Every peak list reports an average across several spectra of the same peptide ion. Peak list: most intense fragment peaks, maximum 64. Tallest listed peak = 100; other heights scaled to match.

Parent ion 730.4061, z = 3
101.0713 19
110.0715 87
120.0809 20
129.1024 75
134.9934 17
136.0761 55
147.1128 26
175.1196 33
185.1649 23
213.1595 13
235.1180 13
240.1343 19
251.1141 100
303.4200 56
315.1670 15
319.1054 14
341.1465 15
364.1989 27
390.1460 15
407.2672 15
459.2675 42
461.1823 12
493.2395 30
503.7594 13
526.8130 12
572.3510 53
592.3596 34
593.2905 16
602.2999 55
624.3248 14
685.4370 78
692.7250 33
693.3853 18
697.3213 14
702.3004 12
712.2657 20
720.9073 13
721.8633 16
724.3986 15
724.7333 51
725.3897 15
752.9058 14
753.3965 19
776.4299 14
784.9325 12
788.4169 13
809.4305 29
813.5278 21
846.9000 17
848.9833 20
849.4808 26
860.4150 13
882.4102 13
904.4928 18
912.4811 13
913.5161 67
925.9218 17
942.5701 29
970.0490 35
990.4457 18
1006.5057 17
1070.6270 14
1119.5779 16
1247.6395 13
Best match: [+42.0106]-AHIEKQAGELQEKLIAVNR (confident)
Mods: acetylation on the N-terminus
Chemical formula: C95H161N29O30
Intensity explained: 62%
Bond coverage: 14 of 18
Peak labels: 101.0713 [immonium Q]; 110.0715 [immonium H]; 175.1196 [y1]; 251.1141 [b2]; 364.1989 [b3]; 407.2672 [y7 2+]; 459.2675 [y4]; 493.2395 [b4]; 503.7594 [b9 2+]; 526.8130 [y9-H2O 2+]; 572.3510 [y5]; 592.3596 [y10 2+]; 624.3248 [b11 2+]; 685.4370 [y6]; 692.7250 [y18 3+]; 720.9073 [y13 2+]; 724.3986 [parent-H2O 3+]; 724.7333 [parent-NH3 3+]; 752.9058 [b13 2+]; 753.3965 [b13 2+ isotope]; 776.4299 [y14-NH3 2+]; 784.9325 [y14 2+]; 809.4305 [b14 2+]; 813.5278 [y7]; 848.9833 [y15 2+]; 849.4808 [y15 2+ isotope]; 860.4150 [b8-NH3]; 904.4928 [y16-H2O 2+]; 913.5161 [y16 2+]; 942.5701 [y8]; 970.0490 [y17 2+]; 1006.5057 [b9]; 1070.6270 [y9]; 1119.5779 [b10]; 1247.6395 [b11]

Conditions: The sample derives from Escherichia coli. Method used for fragmentation: HCD.